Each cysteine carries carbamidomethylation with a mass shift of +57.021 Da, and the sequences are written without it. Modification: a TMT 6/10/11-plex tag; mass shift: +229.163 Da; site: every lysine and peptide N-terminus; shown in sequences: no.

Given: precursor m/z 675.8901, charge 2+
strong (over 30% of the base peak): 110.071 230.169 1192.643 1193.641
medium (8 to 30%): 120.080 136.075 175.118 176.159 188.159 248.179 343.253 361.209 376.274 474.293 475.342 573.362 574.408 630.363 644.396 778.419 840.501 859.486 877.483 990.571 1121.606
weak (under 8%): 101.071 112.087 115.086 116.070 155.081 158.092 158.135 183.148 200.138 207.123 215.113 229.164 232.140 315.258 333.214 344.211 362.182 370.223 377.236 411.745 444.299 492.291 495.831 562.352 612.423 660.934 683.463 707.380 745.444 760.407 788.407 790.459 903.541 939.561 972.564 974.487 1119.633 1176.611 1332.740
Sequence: MLVATNLFGR
Reliability: confident, 99%
Competing matches: none
PTMs: only the fixed ones; Chemical formula: C58[13C]4H104N15[15N]O15S; Mass error: -2.7 ppm; Share of listed intensity explained: 46%; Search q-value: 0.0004; Protein: RNA helicase (NEMVEDRAFT_v1g236766, A7RYW1); Location: 342-351; Taxon: Nematostella vectensis; Order not shown by the fragments: none
Peaks accounted for: {"230.169": "cleaved tag", "120.080": "F immonium", "175.118": "y1", "361.209": "b1", "859.486": "b6", "474.293": "b2", "573.362": "b3", "990.571": "y9", "877.483": "y8", "778.419": "y7", "644.396": "b4", "333.214": "a1", "745.444": "b5", "972.564": "b7", "158.092": "y1-NH3", "112.087": "R-NH3 immonium", "707.380": "y6", "232.140": "y2", "215.113": "y2-NH3", "362.182": "y3-NH3", "492.291": "y4", "1119.633": "b8", "760.407": "y7-H2O"}

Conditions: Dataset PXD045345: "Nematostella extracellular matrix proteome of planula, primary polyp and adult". Source organism: Nematostella vectensis. The sample: material: decellularized mesoglea (extracellular matrix). Enzyme: trypsin. Measurements were performed with Q Exactive as the instrument.